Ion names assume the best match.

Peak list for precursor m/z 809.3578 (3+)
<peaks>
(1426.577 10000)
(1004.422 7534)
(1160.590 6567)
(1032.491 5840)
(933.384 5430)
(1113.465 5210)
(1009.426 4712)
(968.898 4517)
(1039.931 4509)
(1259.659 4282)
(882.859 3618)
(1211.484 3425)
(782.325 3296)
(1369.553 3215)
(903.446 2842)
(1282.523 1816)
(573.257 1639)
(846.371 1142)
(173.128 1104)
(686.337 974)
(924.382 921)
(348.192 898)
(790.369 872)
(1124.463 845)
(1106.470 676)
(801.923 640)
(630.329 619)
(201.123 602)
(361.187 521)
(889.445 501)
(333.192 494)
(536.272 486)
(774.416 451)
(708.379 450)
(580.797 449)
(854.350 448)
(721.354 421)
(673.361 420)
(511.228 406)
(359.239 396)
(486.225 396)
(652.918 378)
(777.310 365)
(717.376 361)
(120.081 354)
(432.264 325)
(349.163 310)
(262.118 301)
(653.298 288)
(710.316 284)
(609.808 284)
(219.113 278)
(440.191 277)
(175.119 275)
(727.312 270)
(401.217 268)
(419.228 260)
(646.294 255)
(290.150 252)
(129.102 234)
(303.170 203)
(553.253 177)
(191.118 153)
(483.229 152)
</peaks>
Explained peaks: 175.119 y1 +R, 349.163 y2 +C[+71.0371], 486.225 y3 +H, 573.257 y4 +S, 686.337 y5 +L, 846.371 y6 +C[+57.0215], 1009.426 y7 +Y, 1124.463 y8 +D, 1211.484 y9 +S, 1282.523 y10 +A, 1369.553 y11 +S, 1426.577 y12 +G, 782.325 y13++ +H, 854.350 y15++ +GS, 882.859 y16++ +G, 933.384 y17++ +T, 968.898 y18++ +A, 1004.422 y19++ +A, 1039.931 y20++ +A, 1113.465 y21++ +F, 201.123 b2 +SI, 348.192 b3 +F, 419.228 b4 +A, 924.382 y17-H2O++, 401.217 b4-H2O, 173.128 a2, 191.118 int. FA-CO, 219.113 int. FA, 290.150 int. FAA, 361.187 int. FAAA, 120.081 imm F
Possible identities:
* SIFAAATGGSHGSASDYC[+57.0215]LSHC[+71.0371]R 90%
Elemental formula: C100H152N32O35S2
Error: -1.0 ppm
Share of listed intensity explained: 69%
Source protein: UspA domain-containing protein (PPAR00522_LOCUS14004, A0A7S0VC41)
Stretches of unproven order: S1-I2, G9-S10

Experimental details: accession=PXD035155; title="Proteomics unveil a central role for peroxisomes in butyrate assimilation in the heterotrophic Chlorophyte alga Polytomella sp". The sample was prepared from Polytomella sp. SAG 198.80. The study asks which metabolic pathways let the non-photosynthetic green alga Polytomella sp. assimilate butyrate, a volatile fatty acid found in dark fermentation effluents. Cells were grown on acetate or butyrate at 1 gC/L, sampled in exponential phase and compared by label-free quantitative proteomics, with three biological replicates per carbon source. Sample conditions: strain: SAG 198.80; material: cells; medium: HBP medium with butyrate (1 gC/L); time: exponential growth phase. Digestion enzyme: trypsin. Instrument for these spectra: Q Exactive HF.